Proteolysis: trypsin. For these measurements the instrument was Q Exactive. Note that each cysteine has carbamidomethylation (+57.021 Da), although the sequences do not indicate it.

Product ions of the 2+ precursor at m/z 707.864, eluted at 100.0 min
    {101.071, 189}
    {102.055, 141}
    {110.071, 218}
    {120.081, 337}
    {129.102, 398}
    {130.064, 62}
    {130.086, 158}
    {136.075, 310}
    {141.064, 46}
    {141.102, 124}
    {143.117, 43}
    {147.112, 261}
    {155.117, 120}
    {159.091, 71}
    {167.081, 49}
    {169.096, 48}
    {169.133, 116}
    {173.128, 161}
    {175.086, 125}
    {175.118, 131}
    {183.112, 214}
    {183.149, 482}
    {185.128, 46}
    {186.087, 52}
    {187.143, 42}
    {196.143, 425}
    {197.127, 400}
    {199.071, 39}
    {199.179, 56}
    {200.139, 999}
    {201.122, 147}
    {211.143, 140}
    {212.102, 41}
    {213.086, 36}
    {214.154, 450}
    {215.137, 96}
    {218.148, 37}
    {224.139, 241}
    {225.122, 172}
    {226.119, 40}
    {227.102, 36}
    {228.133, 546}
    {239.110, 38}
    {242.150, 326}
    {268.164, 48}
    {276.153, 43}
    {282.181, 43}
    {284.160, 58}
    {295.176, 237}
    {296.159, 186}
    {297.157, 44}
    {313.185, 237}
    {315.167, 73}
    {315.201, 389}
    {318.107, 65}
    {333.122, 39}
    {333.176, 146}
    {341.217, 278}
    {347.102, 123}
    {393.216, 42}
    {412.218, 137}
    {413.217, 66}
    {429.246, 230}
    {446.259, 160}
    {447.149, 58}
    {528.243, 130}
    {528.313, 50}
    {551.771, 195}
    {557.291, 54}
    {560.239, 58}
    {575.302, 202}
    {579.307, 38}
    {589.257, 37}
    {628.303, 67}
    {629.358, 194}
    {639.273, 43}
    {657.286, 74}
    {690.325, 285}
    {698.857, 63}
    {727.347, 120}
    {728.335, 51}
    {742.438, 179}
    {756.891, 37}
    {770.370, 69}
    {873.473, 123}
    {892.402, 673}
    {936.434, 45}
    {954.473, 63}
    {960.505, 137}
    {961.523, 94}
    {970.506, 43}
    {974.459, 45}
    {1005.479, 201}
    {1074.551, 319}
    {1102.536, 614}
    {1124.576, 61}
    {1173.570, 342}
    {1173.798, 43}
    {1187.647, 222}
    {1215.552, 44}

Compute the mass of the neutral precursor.
1413.713 Da, calculated as (m/z − 1.00728) × 2.

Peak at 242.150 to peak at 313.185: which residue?
The two peaks differ by 71.035; this matches alanine (A), residue mass 71.037.

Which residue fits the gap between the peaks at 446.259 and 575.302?
It works out to 129.043, which fits glutamate (E) (residue mass 129.043).

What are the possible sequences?
QLAPIW[Oxidation]DELGEK (fairly confident, 90%)

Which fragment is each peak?
101.071 is a1, 102.055 is imm. E, 129.102 is y1-H2O, 130.086 is y1-NH3, 147.112 is y1, 159.091 is imm. W, 214.154 is a2, 224.139 is b2-H2O, 225.122 is b2-NH3, 242.150 is b2, 276.153 is y2, 282.181 is internal LAP, 295.176 is b3-H2O, 296.159 is b3-NH3, 313.185 is b3, 315.167 is y3-H2O, 333.176 is y3, 393.216 is b4-NH3, 413.217 is internal PIW[Oxidation], 446.259 is y4, 447.149 is internal W[Oxidation]DE, 528.243 is internal PIW[Oxidation]D, 551.771 is y9²⁺, 557.291 is y5-H2O, 575.302 is y5, 657.286 is internal PIW[Oxidation]DE, 690.325 is y6, 698.857 is precursor-H2O²⁺, 770.370 is internal PIW[Oxidation]DEL, 892.402 is y7, 1005.479 is y8, 1102.536 is y9, 1173.570 is y10

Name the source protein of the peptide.
Protein disulfide-isomerase (MEDL_49254, A0A8S3TYR7), residues 398 to 409.

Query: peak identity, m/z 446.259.
What appears at m/z 446.259 is y4, namely the last 4 residues (LGEK), charge 1+.